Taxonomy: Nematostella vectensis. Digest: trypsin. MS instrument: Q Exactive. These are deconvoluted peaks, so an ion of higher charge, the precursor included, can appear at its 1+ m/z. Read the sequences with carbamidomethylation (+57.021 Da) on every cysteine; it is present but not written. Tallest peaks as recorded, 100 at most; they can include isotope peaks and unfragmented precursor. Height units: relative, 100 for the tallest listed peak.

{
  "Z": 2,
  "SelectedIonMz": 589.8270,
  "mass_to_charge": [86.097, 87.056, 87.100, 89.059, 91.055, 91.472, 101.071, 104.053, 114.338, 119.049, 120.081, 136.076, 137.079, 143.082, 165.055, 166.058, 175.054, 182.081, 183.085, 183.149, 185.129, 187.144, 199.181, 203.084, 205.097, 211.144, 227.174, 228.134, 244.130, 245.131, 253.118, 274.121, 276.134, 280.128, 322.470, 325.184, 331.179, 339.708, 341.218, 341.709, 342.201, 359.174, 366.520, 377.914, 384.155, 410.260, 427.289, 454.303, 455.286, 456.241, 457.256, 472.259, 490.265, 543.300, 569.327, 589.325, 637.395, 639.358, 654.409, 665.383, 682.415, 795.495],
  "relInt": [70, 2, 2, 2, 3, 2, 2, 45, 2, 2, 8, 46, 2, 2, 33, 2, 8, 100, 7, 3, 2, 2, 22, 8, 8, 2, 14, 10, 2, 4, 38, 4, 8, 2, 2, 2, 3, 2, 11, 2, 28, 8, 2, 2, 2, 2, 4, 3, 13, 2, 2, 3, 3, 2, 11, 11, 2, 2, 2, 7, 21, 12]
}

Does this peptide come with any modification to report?
No, nothing to report.

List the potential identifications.
- ILDLINLMAY, probability 0.98

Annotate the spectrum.
y(1): 182.081
immonium L/I: 86.097
immonium Y: 136.076
immonium M: 104.053
y(2): 253.118
b(3): 342.201
a(2): 199.181
b(6): 682.415
b(2): 227.174
b(4): 455.286
b(7): 795.495
internal LIN: 341.218
internal IN: 228.134
internal MA: 203.084
internal NLM: 359.174
y(1) isotope: 183.085
b(6)-NH3: 665.383
a(4): 427.289
internal LM: 245.131
internal INLM: 472.259
internal LINL: 454.303
immonium N: 87.056
internal DLIN: 456.241
y(3): 384.155
immonium Y isotope: 137.079
immonium L/I isotope: 87.100

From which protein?
GH18 domain-containing protein (NEMVEDRAFT_v1g177213, A7RFM3), residues 204 to 213 (other genes whose proteins hold it: 1).

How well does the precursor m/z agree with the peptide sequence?
The mass error is -1.9 ppm, as the calculated m/z is 589.8281.

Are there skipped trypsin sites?
Zero.

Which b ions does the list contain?
b2, b3, b4, b6 and b7.